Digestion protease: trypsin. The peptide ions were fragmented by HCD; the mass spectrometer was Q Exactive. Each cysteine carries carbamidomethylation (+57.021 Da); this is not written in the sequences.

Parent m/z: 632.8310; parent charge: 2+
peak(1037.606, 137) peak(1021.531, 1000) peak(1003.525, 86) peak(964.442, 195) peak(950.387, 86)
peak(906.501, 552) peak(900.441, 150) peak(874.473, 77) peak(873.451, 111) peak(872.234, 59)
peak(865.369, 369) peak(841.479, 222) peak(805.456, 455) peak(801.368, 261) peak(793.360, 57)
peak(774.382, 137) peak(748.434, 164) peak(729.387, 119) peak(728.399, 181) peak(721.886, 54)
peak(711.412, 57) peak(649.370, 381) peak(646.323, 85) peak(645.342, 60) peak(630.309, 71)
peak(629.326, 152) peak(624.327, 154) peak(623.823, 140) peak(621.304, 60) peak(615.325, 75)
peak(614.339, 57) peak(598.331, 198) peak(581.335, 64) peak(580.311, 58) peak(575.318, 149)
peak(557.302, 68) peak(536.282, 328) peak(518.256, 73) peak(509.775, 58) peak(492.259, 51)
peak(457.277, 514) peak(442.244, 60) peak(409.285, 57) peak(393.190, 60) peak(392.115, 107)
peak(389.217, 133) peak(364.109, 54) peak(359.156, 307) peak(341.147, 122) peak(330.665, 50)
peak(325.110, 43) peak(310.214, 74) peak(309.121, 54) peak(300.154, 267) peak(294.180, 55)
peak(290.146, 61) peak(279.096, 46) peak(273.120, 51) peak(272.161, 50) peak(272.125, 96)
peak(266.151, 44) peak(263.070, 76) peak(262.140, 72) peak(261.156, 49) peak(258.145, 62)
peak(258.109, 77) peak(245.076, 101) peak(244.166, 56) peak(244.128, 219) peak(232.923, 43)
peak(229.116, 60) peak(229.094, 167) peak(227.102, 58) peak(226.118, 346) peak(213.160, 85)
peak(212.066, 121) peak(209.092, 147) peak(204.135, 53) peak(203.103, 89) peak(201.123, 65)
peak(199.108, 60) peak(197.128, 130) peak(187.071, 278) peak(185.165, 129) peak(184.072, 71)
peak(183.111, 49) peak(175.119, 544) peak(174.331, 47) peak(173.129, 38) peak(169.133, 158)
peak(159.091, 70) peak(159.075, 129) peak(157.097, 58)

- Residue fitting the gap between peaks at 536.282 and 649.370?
  The residue mass of leucine or isoleucine (L/I) is 113.084, which matches the gap of 113.088.

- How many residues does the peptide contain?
  Its length is 11 residues.

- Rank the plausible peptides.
  DKDTGVIFVDR
Conf.: confident

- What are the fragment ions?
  [(175.119, "y1"), (290.146, "y2"), (389.217, "y3"), (536.282, "y4"), (649.370, "y5"), (748.434, "y6"), (805.456, "y7"), (906.501, "y8"), (1021.531, "y9"), (575.318, "y10++"), (244.128, "b2"), (359.156, "b3"), (273.120, "y2-NH3"), (1003.525, "y9-H2O"), (226.118, "b2-H2O"), (227.102, "b2-NH3"), (341.147, "b3-H2O"), (623.823, "precursor-H2O++"), (157.097, "int GV"), (159.075, "int TG"), (185.165, "int VI-CO"), (213.160, "int VI"), (258.145, "int TGV"), (624.327, "precursor-H2O++ isotope")]

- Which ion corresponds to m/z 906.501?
  At m/z 906.501: y8, corresponding to the last 8 residues (TGVIFVDR), charge 1+.

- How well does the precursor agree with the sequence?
  The error is +1.2 ppm relative to the theoretical m/z of 632.8302.